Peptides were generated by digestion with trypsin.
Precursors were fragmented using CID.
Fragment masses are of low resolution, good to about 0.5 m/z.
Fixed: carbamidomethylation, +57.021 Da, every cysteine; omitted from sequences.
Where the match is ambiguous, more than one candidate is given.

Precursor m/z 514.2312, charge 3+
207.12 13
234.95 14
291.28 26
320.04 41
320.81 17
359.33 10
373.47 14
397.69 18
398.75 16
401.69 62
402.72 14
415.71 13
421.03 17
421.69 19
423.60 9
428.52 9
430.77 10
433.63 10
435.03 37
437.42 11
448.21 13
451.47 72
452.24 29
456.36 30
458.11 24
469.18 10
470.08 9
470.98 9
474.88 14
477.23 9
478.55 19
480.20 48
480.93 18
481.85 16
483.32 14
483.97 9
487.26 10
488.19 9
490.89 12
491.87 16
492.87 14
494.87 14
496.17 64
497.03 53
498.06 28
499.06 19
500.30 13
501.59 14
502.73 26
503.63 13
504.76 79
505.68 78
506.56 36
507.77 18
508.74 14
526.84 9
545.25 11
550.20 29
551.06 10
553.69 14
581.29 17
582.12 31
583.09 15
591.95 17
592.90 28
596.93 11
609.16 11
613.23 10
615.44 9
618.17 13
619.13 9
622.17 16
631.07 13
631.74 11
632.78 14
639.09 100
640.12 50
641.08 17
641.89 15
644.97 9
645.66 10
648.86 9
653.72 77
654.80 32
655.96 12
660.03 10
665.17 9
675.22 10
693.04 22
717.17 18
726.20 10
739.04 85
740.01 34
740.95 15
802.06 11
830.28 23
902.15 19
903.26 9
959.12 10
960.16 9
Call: AYLEDFYGFCQK
Confidence in the match: very strong
Mods: only the fixed ones; Molecular formula: C72H97N15O21S; Calculated mass: 1539.6704 Da; Precursor mass error: +0.9 ppm; Precursor neutral mass: 1539.672 Da; Residues the ladder does not order: A1-Y2, L3-F6, C10-K12
Explained peaks:
ion	m/z
b(2)	234.95
a(3)	320.04
y(6)^2	401.69
y(3)	435.03
b(7)^2	451.47
b(8)^2	480.20
b(9)^2	553.69
y(4)	582.12
y(4) isotope	583.09
y(5)	639.09
y(5) isotope	640.12
y(10)^2	653.72
b(6)	739.04
b(6) isotope	740.01
y(6)	802.06
b(7)	902.15
b(7) isotope	903.26
b(8)	959.12